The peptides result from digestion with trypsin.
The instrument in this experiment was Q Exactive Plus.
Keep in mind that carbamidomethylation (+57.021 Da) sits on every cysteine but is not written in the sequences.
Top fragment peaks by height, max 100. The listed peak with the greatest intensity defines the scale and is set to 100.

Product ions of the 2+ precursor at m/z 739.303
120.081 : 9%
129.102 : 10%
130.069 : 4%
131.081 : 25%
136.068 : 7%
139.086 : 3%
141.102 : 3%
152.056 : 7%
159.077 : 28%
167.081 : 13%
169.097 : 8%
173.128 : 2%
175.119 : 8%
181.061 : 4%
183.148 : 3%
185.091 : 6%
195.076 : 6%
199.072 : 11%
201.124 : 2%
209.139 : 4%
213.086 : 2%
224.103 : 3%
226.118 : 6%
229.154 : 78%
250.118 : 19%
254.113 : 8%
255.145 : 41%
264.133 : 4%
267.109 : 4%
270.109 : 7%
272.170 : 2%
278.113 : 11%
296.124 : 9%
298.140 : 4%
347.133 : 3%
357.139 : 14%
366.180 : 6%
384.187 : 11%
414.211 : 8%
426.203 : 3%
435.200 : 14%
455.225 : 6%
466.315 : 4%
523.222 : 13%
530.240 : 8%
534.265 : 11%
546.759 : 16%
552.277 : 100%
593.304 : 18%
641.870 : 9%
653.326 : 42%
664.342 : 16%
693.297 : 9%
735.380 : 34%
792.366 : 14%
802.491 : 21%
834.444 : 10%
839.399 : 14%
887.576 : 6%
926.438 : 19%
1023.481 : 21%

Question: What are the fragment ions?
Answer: 255.145 y2 +HV, 384.187 y3 +E, 455.225 y4 +A, 552.277 y5 +P, 653.326 y6 +T, 839.399 y7 +W, 926.438 y8 +S, 1023.481 y9 +P, 159.077 b2 +SA, 366.180 y3-H2O, 534.265 y5-H2O, 546.759 y10-H3PO4^2, 270.109 b3-H2O, 357.139 b4-H3PO4, 131.081 a2, 141.102 int PA-CO, 167.081 int PS-H2O, 169.097 int PA, 185.091 int PS, 267.109 int EH, 298.140 int PAE, 435.200 int PAEH

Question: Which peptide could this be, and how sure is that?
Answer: SAES(+79.97)PSWTPAEHV
How sure: 99%

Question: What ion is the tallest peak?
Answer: That peak, m/z 552.277, is y5: the last 5 residues (PAEHV), charge 1+.

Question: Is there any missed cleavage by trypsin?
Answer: No.